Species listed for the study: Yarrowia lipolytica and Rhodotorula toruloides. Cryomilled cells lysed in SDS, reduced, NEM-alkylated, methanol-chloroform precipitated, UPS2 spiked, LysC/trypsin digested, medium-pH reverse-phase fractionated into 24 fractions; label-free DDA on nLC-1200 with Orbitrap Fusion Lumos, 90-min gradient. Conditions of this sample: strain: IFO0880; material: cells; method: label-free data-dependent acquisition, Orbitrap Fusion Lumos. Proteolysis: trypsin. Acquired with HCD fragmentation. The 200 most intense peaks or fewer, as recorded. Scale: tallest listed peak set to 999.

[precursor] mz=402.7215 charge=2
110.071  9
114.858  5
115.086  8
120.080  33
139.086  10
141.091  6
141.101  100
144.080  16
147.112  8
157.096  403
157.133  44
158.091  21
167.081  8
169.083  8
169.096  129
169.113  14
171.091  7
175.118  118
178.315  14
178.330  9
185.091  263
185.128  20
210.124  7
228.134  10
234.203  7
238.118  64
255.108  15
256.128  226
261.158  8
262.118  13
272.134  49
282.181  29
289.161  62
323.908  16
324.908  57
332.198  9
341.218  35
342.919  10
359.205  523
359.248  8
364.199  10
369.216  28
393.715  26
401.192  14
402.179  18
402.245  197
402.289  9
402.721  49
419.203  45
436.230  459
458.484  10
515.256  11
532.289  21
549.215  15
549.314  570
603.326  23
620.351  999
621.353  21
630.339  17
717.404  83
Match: SPALFNR
Est. probability: 99%
Next best: n/a
Precursor mass error: -0.7 ppm
Intensity explained: 89%
Bond coverage: 6 of 6
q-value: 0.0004
Ion assignments: imm F at 120.080; int. PA-CO at 141.101; a2 at 157.096; int. AL-CO at 157.133; y1-NH3 at 158.091; b2-H2O at 167.081; int. PA at 169.096; y1 at 175.118; b2 at 185.091; int. AL at 185.128; a3 at 228.134; b3-H2O at 238.118; b3 at 256.128; int. LF at 261.158; int. FN at 262.118; y2-NH3 at 272.134; int. PAL at 282.181; y2 at 289.161; int. ALF at 332.198; a4 at 341.218; y6++ at 359.205; b4 at 369.216; prec-H2O++ at 393.715; prec++ at 402.721; y3-NH3 at 419.203; y3 at 436.230; y4-NH3 at 532.289; y4 at 549.314; y5-NH3 at 603.326; y5 at 620.351; y5 iso1 at 621.353; y6 at 717.404